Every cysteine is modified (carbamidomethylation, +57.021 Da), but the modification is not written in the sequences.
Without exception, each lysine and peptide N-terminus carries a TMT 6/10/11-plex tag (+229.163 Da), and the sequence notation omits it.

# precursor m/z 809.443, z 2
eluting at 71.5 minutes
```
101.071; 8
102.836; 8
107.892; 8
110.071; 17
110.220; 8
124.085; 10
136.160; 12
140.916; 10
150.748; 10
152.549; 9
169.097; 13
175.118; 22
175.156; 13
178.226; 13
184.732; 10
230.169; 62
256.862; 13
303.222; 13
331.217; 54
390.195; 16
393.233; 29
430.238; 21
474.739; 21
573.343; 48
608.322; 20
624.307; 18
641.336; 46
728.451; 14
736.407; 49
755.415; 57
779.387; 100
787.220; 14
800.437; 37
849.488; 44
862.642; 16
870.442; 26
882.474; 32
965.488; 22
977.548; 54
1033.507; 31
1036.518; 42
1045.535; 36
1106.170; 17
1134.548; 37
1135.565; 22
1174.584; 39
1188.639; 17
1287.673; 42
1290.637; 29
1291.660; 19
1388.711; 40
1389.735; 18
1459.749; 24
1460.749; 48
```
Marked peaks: 175.12: y1 | 430.24: y4 | 641.34: y6 | 882.47: y8 | 1045.54: y9 | 1174.58: y10 | 1287.67: y11 | 331.22: b1 | 573.34: b3 | 736.41: b4 | 849.49: b5 | 977.55: b6 | 1188.64: b8 | 624.31: y6-NH3 | 303.22: a1 | 800.44: precursor-H2O++ | 101.07: imm(Q) | 230.17: cleaved tag
Sequences that fit:
* TIEYLQPNPASR	99%
Molecular formula: C69[13C]4H117N18[15N]O22 | Share of listed intensity explained: 44% | Backbone bonds with an ion: 8 of 11 | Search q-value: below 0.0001

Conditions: The sample is from Felis catus. Enzyme: trypsin. The instrument was Orbitrap Fusion Lumos.